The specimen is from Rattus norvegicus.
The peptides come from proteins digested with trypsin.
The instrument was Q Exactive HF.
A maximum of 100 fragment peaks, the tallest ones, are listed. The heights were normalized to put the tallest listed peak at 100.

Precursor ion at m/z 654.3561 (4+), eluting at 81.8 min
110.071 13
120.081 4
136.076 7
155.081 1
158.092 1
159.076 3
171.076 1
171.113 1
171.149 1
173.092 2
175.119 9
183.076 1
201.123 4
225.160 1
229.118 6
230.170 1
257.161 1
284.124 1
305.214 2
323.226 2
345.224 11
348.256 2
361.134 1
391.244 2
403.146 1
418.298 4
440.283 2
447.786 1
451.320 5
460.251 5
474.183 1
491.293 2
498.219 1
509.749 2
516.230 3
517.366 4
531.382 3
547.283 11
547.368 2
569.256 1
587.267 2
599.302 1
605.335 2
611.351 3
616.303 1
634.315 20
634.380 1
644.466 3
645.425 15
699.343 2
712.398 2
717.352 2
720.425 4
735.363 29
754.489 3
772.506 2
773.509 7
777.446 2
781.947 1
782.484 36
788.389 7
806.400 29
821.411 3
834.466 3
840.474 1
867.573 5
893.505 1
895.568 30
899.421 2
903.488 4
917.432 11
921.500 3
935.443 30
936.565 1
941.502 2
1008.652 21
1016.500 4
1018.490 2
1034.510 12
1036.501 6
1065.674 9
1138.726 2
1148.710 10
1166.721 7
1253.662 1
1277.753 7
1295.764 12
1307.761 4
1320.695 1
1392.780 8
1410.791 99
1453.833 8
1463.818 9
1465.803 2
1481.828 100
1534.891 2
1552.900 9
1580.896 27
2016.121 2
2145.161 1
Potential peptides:
1) [TMTpro]-LVQHILGTEDAVVEATSSDAVR	99%
PTMs: a TMTpro tag on the N-terminus; Elemental formula: C106[13C]7H189N29[15N]2O39; Matched intensity: 84%; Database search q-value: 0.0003; Observed mass: 2613.395 Da
Ion assignments:
  110.071 imm(H)
  155.081 internal AT-H2O
  158.092 y1-NH3
  159.076 internal GT
  171.113 internal LG
  173.092 internal AT
  175.119 y1
  201.123 internal VE-CO
  229.118 internal VE
  257.161 y2-NH3
  305.214 cleaved tag
  345.224 y3
  361.134 internal SSDA
  403.146 internal GTED
  418.298 b1
  460.251 y4
  517.366 b2
  547.283 y5
  616.303 y6-H2O
  634.315 y6
  645.425 b3
  717.352 y7-H2O
  735.363 y7
  754.489 a4
  781.947 b12-H2O 2+
  782.484 b4
  788.389 y8-H2O
  806.400 y8
  867.573 a5
  895.568 b5
  917.432 y9-H2O
  935.443 y9
  1008.652 b6
  1016.500 y10-H2O
  1034.510 y10
  1065.674 b7
  1138.726 a8
  1148.710 b8-H2O
  1166.721 b8
  1277.753 b9-H2O
  1295.764 b9
  1392.780 b10-H2O
  1410.791 b10
  1453.833 a11
  1463.818 b11-H2O
  1481.828 b11
  1552.900 a12
  1580.896 b12